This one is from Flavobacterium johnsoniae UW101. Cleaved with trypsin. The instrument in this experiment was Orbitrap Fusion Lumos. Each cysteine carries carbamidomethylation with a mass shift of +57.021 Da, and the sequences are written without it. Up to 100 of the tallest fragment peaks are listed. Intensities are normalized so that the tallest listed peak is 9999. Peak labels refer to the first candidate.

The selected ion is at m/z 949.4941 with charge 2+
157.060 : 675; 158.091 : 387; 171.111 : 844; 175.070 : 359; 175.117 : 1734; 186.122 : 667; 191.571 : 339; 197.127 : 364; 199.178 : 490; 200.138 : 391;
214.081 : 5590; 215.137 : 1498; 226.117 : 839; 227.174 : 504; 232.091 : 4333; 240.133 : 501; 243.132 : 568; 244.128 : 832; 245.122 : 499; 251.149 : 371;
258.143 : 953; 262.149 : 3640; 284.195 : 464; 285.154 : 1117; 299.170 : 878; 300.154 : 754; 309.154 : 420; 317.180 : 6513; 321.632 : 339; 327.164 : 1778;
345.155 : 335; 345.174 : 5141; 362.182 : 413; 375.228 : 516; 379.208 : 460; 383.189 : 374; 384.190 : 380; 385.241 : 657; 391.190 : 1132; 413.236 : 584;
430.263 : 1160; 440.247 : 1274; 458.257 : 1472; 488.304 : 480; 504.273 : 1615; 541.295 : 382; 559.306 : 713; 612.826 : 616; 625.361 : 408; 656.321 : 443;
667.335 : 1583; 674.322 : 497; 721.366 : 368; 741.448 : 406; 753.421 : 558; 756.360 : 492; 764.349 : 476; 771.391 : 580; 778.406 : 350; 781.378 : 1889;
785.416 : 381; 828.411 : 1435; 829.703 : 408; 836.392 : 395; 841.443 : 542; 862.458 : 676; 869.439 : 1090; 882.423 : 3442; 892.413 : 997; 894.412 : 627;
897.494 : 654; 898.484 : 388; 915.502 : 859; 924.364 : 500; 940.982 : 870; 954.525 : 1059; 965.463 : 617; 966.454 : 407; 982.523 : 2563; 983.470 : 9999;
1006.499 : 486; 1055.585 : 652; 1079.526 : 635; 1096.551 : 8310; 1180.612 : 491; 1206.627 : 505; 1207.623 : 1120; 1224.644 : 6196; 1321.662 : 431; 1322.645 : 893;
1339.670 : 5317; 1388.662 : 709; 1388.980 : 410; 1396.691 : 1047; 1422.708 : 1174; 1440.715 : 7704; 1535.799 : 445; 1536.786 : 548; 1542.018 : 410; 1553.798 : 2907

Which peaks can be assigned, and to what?
157.060 -> b2-H2O, 158.091 -> y1-NH3, 171.111 -> int GL, 175.070 -> b2, 175.117 -> y1, 197.127 -> int LT-H2O, 199.178 -> int LL-CO, 214.081 -> b3-H2O, 215.137 -> int LT, 227.174 -> int LL, 232.091 -> b3, 240.133 -> int SGL-H2O, 243.132 -> int LE, 244.128 -> int DK, 245.122 -> y2-NH3, 258.143 -> int SGL, 262.149 -> y2, 284.195 -> int GLL, 317.180 -> a4, 327.164 -> b4-H2O, 345.174 -> b4, 385.241 -> int GLLT, 391.190 -> y3, 430.263 -> a5, 440.247 -> b5-H2O, 458.257 -> b5, 504.273 -> y4, 541.295 -> b6-H2O, 559.306 -> b6, 612.826 -> y10^2+, 656.321 -> b7-H2O, 667.335 -> y5, 764.349 -> y6-NH3, 781.378 -> y6, 862.458 -> y15^2+, 882.423 -> y7, 897.494 -> b9-H2O, 898.484 -> b9-NH3, 915.502 -> b9, 940.982 -> prec-NH3^2+, 965.463 -> y8-H2O, 983.470 -> y8, 1079.526 -> y9-NH3, 1096.551 -> y9, 1206.627 -> y10-H2O, 1207.623 -> y10-NH3, 1224.644 -> y10, 1321.662 -> y11-H2O, 1322.645 -> y11-NH3, 1339.670 -> y11, 1422.708 -> y12-H2O, 1440.715 -> y12, 1535.799 -> y13-H2O, 1536.786 -> y13-NH3, 1553.798 -> y13

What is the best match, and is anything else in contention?
SSGLLTDKLTTNYLESR - 99%

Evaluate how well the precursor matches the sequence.
The calculated value is m/z 949.4969, and the resulting error is -3.0 ppm.

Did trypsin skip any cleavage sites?
1, C-terminal to K8.

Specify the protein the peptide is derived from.
LVIVD repeat protein (Fjoh_2960, A5FFN4), residues 181 to 197.

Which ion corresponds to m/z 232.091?
m/z 232.091 is assigned as b3, that is, the first 3 residues (SSG), charge 1+.